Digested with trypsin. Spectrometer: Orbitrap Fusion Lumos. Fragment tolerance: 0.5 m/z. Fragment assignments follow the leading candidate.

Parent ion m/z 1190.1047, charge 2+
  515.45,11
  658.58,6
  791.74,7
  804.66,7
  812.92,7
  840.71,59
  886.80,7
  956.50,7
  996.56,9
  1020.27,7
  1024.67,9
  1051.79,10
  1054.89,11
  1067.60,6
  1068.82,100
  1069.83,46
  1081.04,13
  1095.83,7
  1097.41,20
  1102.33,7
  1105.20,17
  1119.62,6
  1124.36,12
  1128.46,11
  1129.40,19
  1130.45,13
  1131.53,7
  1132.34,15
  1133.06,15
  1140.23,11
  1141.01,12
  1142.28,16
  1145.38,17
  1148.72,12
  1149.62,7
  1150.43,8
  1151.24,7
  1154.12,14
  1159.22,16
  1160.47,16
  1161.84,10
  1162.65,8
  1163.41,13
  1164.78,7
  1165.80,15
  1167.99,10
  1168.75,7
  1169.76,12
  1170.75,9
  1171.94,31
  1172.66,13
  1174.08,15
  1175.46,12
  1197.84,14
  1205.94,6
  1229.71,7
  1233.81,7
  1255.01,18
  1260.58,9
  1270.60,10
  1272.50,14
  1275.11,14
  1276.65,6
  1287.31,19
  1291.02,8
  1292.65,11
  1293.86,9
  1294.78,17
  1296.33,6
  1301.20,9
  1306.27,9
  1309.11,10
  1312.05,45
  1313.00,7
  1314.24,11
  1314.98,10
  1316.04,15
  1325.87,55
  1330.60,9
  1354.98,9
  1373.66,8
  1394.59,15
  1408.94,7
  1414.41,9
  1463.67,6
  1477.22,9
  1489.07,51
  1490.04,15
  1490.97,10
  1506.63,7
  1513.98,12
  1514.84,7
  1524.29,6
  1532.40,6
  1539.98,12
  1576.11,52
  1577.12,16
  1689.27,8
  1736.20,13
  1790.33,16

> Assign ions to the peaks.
{"y4": 515.45, "y7": 840.71, "y9": 1068.82, "y10": 1197.84, "y11": 1325.87, "y12": 1489.07, "y13": 1576.11, "y14": 1689.27, "y15": 1790.33, "y20²⁺": 1141.01, "b8": 804.66, "b10": 1054.89, "b12": 1312.05, "b13": 1408.94, "b14": 1539.98, "b16": 1736.20, "y9-NH3": 1051.79, "y15-H2O²⁺": 886.80, "b11-H2O": 1164.78, "b11-NH3": 1165.80, "b12-NH3": 1294.78, "y9 iso1": 1069.83, "b12 iso1": 1313.00, "y12 iso1": 1490.04, "y13 iso1": 1577.12}

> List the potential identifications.
1. VAAQGYTLSYQEPMPVEQLVR (confidence 0.99)

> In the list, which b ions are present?
b8, b10, b12, b13, b14 and b16.